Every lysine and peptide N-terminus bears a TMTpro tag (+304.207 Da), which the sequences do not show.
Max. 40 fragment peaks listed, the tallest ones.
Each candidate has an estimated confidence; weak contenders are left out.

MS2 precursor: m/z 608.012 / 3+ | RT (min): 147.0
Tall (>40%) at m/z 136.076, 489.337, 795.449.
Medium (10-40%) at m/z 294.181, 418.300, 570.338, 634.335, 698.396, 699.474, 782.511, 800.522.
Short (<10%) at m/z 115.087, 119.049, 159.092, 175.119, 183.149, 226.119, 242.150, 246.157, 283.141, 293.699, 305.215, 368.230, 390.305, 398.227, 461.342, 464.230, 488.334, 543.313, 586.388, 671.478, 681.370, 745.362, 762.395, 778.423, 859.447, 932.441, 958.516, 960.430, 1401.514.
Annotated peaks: 489.337 b2, 136.076 immonium Y, 795.449 y8-CH4SO, 418.300 b1, 570.338 y6-CH4SO, 800.522 b5, 698.396 y7-CH4SO, 699.474 b4, 634.335 y6, 782.511 b5-H2O, 226.119 int PQ, 390.305 a1, 283.141 int PQG, 762.395 y7, 859.447 y8, 175.119 y1, 242.150 int GLA, 671.478 a4, 745.362 y7-NH3, 464.230 y4, 305.215 cleaved tag, 246.157 y2, 958.516 y9-CH4SO, 586.388 b3, 461.342 a2
Assignment: LAPITYPQGLAM(+15.99)AR
Match confidence: secure, 99%
Modified residues: oxidation on M12
Matched intensity: 85%
From protein: Ras-related C3 botulinum toxin substrate 3 (Rac3, P60764)
Protein positions: 134-147
Species: Mus musculus
Precursor neutral mass: 1821.014 Da

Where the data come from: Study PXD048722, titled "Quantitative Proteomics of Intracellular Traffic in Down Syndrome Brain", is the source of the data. Material from Mus musculus was analysed. Sample conditions: strain: Ts65Dn x B6C3F1 offspring; material: cerebral cortex synaptic fraction; extract: Triton-insoluble synaptic fraction. Cleavage enzyme: trypsin. The mass spectrometer used for acquisition was Orbitrap Fusion.